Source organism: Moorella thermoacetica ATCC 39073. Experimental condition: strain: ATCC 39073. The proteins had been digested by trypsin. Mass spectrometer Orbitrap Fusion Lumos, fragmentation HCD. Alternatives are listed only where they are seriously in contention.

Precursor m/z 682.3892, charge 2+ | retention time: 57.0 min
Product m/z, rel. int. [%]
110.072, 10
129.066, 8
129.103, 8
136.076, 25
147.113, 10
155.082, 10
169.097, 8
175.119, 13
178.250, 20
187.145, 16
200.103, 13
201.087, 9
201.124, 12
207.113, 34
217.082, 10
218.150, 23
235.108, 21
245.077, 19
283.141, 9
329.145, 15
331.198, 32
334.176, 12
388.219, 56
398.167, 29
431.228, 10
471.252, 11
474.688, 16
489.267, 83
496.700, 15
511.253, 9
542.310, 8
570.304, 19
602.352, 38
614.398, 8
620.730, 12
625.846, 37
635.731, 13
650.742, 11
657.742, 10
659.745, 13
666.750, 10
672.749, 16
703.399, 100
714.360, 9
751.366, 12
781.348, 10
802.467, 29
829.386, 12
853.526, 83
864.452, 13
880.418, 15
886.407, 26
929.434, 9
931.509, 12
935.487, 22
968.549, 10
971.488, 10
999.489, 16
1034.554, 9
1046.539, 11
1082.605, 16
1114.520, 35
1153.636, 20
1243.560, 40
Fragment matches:
mz,ion
175.119,y1 +R
614.398,y6
853.526,y9 +PAA
968.549,y10 +D
1082.605,y11 +N
1153.636,y12 +A
625.846,y13++ +P
511.253,b5
Top candidate: IPANDPAAAALIAR, probability 99%
Formula: C60H102N18O18 | Cleavages seen: 7 of 13
Probable second peptide in the scan: AYVVHGSDGLDEVTITGPSK (3+), giving y1 147.113, b2 235.108, y3 331.198, b3 334.176, y4 388.219, y5 489.267, b5 570.304, y6 602.352, y7 703.399, b7 714.360, y8 802.467, b8 829.386, b9 886.407, y9 931.509, b10 999.489, y10 1046.539, b11 1114.520, b12 1243.560